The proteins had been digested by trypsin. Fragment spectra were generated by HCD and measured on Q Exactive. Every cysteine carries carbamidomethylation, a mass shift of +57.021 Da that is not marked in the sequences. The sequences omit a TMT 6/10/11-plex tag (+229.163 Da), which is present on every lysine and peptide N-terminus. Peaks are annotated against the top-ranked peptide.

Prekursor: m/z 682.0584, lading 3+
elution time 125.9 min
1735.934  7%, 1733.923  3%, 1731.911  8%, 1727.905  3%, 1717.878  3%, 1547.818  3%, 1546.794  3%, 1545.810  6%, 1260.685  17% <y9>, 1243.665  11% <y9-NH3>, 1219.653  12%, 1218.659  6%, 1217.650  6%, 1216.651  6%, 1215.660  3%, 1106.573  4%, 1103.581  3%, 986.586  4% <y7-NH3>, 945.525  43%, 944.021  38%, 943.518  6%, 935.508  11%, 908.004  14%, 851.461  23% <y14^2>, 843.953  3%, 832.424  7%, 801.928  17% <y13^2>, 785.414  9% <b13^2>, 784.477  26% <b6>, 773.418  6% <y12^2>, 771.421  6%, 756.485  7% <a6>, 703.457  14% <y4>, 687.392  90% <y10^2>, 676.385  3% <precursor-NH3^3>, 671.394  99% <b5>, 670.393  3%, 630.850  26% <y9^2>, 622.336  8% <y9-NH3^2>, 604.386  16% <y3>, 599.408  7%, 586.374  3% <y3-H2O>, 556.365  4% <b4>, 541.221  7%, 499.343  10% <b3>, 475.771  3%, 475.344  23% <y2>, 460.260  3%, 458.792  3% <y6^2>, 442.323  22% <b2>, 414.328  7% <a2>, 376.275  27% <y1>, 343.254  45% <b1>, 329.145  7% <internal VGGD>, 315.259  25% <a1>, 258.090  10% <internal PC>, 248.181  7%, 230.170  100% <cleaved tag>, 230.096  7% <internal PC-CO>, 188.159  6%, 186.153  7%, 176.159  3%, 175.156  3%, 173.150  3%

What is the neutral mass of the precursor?
That works out to 2043.153 Da: (m/z − 1.00728) × 3.

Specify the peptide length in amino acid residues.
Residues: 15.

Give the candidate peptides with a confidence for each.
LVGGDIPCSGRVEVK [confident]

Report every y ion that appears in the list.
y1, y2, y3, y4, y6, y9, y10, y12, y13 and y14.

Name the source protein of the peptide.
Scavenger receptor cysteine-rich type 1 protein M130 (CD163, Q86VB7), residues 480 to 494.

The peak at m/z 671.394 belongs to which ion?
You are looking at b5 at m/z 671.394, which corresponds to the first 5 residues (LVGGD), charge 1+.